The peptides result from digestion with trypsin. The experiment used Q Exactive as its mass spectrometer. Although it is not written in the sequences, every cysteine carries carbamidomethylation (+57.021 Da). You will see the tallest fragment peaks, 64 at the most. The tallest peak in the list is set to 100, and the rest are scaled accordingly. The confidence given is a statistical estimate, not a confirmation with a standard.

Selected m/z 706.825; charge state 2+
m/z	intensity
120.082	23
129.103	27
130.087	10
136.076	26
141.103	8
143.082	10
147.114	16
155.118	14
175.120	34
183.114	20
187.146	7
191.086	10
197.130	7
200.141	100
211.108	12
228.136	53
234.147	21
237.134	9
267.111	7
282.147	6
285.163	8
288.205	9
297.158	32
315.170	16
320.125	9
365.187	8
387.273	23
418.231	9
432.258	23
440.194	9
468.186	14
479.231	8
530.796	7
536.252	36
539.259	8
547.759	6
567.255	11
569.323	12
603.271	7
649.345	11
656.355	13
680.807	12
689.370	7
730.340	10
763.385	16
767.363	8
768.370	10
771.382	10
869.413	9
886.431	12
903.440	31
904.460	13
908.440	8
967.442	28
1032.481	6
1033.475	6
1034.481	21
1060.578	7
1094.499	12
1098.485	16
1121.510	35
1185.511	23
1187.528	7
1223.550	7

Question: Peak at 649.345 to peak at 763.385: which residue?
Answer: A gap of 114.040 fits asparagine (N), residue mass 114.043.

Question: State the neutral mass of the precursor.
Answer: The calculation (m/z − 1.00728) × 2 returns 1411.635 Da.

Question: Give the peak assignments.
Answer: [(147.114, "y1"), (234.147, "y2"), (365.187, "y3"), (479.231, "y4"), (536.252, "y5"), (649.345, "y6"), (763.385, "y7"), (967.442, "y9"), (1098.485, "y10"), (1185.511, "y11"), (228.136, "b2"), (315.170, "b3"), (129.103, "y1-H2O"), (130.087, "y1-NH3"), (903.440, "y9-CH4SO"), (1034.481, "y10-CH4SO"), (1121.510, "y11-CH4SO"), (211.108, "b2-NH3"), (297.158, "b3-H2O"), (200.141, "a2")]

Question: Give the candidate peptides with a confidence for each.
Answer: NLSMGM(ox)NLGNMSK, near certain, 99%

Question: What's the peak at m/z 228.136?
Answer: m/z 228.136 is b2: the first 2 residues (NL), charge 1+.

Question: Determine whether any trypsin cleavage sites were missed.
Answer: No, none.

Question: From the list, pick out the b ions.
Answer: b2 and b3.